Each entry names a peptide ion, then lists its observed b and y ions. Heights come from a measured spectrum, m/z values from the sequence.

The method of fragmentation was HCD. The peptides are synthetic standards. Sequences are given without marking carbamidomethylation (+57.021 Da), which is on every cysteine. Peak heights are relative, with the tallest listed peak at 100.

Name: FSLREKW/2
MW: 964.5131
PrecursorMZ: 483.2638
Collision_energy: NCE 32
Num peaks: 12
205.097 29 y1
235.108 11 b2
333.192 9 y2
366.214 5 y5(2+)
381.219 5 b6(2+)
409.730 21 y6(2+)
504.293 9 b4
618.336 15 y4
633.336 11 b5
731.420 47 y5
761.430 81 b6
818.452 100 y6

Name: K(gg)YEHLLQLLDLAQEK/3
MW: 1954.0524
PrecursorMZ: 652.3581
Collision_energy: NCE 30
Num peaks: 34
136.074 1 Imm-Y
147.113 5 y1
276.155 8 y2
336.659 7 b4(2+)
393.201 20 b5(2+)
404.214 11 y3
406.208 3 b2
408.727 5 y7(2+)
449.743 26 b6(2+)
465.269 2 y8(2+)
475.251 27 y4
513.772 92 b7(2+)
529.298 2 y9(2+)
535.251 3 b3
570.314 50 b8(2+)
588.335 34 y5
626.856 8 b9(2+)
672.310 23 b4
684.370 14 b10(2+)
703.362 100 y6
710.912 2 y12(2+)
740.912 2 b11(2+)
775.433 3 y13(2+)
776.430 3 b12(2+)
785.394 25 b5
816.446 71 y7
856.965 4 y14(2+)
898.478 31 b6
929.530 43 y8
1026.537 24 b7
1057.589 19 y9
1139.621 12 b8
1170.673 5 y10
1283.757 1 y11

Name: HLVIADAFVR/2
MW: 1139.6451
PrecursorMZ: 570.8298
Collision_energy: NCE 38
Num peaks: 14
175.119 30 y1
251.150 84 b2
274.187 3 y2
350.219 12 b3
421.256 2 y3
463.303 2 b4
492.293 64 y4
607.320 8 y5
649.367 2 b6
678.357 20 y6
720.404 1 b7
791.441 45 y7
890.509 100 y8
1003.594 40 y9

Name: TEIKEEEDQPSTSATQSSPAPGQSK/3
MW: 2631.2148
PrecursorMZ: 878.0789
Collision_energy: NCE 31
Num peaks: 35
147.113 3 y1
231.098 20 b2
234.145 9 y2
342.687 1 y7(2+)
344.182 6 b3
362.203 1 y3
419.225 6 y4
472.277 2 b4
487.719 2 b8(2+)
516.278 100 y5
551.749 5 b9(2+)
587.315 7 y6
600.275 1 b10(2+)
601.319 5 b5
684.367 50 y7
730.362 6 b6
765.873 6 y16(2+)
771.400 21 y8
823.873 1 b15(2+)
858.432 28 y9
887.903 1 b16(2+)
974.431 11 b8
986.490 10 y10
1016.459 1 y20(2+)
1087.538 17 y11
1102.490 26 b9
1158.575 6 y12
1245.607 5 y13
1286.575 3 b11
1346.655 3 y14
1387.622 2 b12
1433.687 1 y15
1474.654 2 b13
1530.740 1 y16
1646.739 2 b15